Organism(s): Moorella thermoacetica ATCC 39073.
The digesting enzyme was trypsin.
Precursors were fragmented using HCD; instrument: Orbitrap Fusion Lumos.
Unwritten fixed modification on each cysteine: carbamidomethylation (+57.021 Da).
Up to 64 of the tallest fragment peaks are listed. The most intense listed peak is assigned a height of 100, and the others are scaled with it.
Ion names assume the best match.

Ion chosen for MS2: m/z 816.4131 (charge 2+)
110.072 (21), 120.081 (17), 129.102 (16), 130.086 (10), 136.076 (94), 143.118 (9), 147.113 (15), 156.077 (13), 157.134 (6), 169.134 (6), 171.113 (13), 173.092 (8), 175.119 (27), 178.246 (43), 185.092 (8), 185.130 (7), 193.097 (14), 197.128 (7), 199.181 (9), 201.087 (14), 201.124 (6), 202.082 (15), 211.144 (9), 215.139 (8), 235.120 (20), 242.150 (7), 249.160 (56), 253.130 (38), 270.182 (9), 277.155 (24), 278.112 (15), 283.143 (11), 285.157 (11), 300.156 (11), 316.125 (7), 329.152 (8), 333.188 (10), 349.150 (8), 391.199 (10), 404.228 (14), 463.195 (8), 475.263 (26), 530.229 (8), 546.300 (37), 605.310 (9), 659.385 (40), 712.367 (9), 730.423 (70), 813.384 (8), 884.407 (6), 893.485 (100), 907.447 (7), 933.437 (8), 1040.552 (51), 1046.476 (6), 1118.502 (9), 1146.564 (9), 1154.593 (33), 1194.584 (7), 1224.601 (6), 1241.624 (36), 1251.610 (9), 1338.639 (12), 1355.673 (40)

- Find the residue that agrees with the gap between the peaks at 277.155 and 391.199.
  The residue matching the gap of 114.044 is asparagine (N), residue mass 114.043.

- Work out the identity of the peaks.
  175.119 → y1
333.188 → y3
404.228 → y4
475.263 → y5
546.300 → y6
659.385 → y7
730.423 → y8
893.485 → y9
1040.552 → y10
1154.593 → y11
1241.624 → y12
1355.673 → y13
277.155 → b2
391.199 → b3
1224.601 → y12-17
1338.639 → y13-17
249.160 → a2
157.134 → AL-28 internal
185.130 → AL internal
202.082 → NS internal
278.112 → YN internal
285.157 → AAAA internal
316.125 → NSN internal
349.150 → SNF internal
463.195 → NSNF internal
120.081 → immonium F
136.076 → immonium Y

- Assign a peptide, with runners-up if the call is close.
  IYNSNFYALAAAASR (secure, 99%)

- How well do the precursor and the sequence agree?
  The m/z should be 816.4125 in theory, so the error is +0.8 ppm.

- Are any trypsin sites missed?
  No missed cleavages.

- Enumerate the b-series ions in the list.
  b2 and b3.